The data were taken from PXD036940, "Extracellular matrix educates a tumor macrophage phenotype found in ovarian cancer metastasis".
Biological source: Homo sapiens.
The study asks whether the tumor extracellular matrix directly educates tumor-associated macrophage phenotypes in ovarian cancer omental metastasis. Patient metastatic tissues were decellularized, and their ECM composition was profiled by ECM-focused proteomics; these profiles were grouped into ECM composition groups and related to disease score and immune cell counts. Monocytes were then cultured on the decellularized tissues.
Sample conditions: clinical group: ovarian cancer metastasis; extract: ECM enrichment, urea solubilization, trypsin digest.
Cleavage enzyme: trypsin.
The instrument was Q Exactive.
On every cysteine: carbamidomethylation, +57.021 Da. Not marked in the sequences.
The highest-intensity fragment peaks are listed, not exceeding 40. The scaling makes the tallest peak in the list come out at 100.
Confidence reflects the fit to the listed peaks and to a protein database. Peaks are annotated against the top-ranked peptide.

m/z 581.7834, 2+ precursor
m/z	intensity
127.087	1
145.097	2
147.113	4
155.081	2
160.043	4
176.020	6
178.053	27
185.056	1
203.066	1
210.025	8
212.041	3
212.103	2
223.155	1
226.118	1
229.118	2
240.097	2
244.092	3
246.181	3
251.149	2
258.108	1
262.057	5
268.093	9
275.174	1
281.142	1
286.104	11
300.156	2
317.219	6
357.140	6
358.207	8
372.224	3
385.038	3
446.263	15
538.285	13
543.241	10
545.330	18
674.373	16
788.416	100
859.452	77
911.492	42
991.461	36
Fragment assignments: 147.113 y1, 185.056 b2-H2O, 203.066 b2, 229.118 int EV, 244.092 int NE, 246.181 y2, 286.104 b3-H2O, 300.156 int VEA, 317.219 y3, 357.140 b4-H2O, 446.263 y4, 545.330 y5, 674.373 y6, 788.416 y7, 859.452 y8
Candidate: DSTANEVEAVK
Assignment confidence: confident, 99%
Elemental formula: C47H79N13O21
Calculated mass: 1161.5513 Da
Error: +0.8 ppm
Intensity explained: 58%
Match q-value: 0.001
Precursor neutral mass: 1161.552 Da
Residues the ladder does not order: D1-S2